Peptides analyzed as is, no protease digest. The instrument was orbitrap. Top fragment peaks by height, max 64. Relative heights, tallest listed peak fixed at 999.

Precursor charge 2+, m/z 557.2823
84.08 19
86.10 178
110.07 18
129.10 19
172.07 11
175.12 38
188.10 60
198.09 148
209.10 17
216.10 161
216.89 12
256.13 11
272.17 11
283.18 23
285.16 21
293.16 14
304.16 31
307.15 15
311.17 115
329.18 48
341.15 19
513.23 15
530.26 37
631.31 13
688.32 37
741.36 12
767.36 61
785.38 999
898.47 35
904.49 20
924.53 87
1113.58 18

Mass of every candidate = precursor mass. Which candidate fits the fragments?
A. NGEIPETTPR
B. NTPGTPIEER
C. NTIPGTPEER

Candidate C. The number of matched b and y ions is 4 for A, 4 for B and 8 for C.

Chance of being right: 99%
Annotation:
  86.10 immonium L/I
  175.12 y1
  188.10 a2
  198.09 b2-H2O
  216.10 b2
  256.13 int PGT
  304.16 y2
  307.15 y5-H2O 2+
  311.17 b3-H2O
  329.18 b3
  513.23 y4-NH3
  530.26 y4
  631.31 y5
  785.38 y7
  898.47 y8